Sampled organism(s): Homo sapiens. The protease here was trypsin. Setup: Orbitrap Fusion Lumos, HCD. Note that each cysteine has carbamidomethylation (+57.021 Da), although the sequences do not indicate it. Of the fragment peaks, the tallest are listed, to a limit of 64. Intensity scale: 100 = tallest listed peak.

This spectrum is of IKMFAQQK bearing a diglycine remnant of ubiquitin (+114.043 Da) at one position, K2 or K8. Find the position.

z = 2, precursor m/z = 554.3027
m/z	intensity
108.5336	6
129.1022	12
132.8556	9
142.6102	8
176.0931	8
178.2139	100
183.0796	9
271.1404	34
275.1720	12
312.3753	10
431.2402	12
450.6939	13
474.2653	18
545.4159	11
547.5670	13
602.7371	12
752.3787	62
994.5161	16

The signal assigned to y2 at 275.1720, y4 at 474.2653 and y6 at 752.3787 is compatible with K2 and not with K8. So it is K2: IK[GG]MFAQQK.

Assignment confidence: near certain, 99%
Labelled peaks: {"129.1022": "y1-H2O", "275.1720": "y2", "474.2653": "y4", "752.3787": "y6", "994.5161": "y7"}